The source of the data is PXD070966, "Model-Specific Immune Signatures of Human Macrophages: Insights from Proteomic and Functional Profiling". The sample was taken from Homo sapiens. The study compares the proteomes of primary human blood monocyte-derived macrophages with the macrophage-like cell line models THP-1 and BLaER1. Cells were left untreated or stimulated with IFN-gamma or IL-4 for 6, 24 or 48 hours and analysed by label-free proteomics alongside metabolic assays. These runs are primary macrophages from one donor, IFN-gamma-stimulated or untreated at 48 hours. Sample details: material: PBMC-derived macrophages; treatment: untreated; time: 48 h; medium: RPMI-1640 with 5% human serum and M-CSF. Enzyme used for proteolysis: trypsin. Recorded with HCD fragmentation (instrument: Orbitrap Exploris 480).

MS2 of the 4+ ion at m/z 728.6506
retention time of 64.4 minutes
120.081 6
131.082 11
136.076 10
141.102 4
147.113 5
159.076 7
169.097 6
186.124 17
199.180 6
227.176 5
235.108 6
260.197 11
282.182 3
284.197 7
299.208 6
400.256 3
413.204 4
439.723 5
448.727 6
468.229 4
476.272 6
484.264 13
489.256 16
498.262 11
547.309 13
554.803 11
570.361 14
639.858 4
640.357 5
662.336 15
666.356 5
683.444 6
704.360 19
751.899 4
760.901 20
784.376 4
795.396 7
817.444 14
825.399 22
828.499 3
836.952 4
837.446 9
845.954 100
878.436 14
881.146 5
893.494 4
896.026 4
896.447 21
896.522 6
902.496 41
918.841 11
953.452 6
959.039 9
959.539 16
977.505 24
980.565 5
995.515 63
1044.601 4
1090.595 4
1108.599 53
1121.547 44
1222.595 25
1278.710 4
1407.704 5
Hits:
  SALSGHLETVILGLLK[Carbamidomethyl]TPAQYDASELK	highly likely, 90%
Theoretical neutral mass: 2910.5702 Da | Error: +1.0 ppm | Share of listed intensity explained: 88% | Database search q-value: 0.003 | Measured neutral mass: 2910.573 Da | Stretches of unproven order: S1-A2, L3-L7, P18-A19, S24-E25
Marked peaks: 845.954 (y15^2+); 995.515 (b10); 1108.599 (b11); 1121.547 (y10); 902.496 (y16^2+); 1222.595 (y11); 977.505 (b10-18); 825.399 (y7); 896.447 (b9); 760.901 (y13^2+); 704.360 (y12^2+); 959.539 (y17^2+ 13C); 489.256 (b10-18^2+); 662.336 (y6); 817.444 (y14^2+); 878.436 (b9-18); 547.309 (y5); 131.082 (a2); 498.262 (b10^2+); 554.803 (b11^2+); 260.197 (y2); 136.076 (immonium Y); 959.039 (y17^2+); 837.446 (y15-17^2+); 284.197 (internal-ILG); 159.076 (b2); 795.396 (b8); 448.727 (b9^2+); 476.272 (y4); 169.097 (internal-PA); 896.522 (b17^2+ 13C); 953.452 (y8); 199.180 (internal-IL-28); 299.208 (internal-LK[Carbamidomethyl]); 640.357 (b13^2+ 13C); 147.113 (y1); 439.723 (b9-18^2+); 1407.704 (y12); 666.356 (b7); 227.176 (internal-IL); 896.026 (b17^2+); 1278.710 (b13); 413.204 (y7^2+); 468.229 (y8-18^2+); 639.858 (b13^2+); 836.952 (y15-18^2+); 751.899 (y13-18^2+); 1090.595 (b11-18); 893.494 (y16-18^2+); 141.102 (internal-PA-28); 400.256 (internal-LK[Carbamidomethyl]T)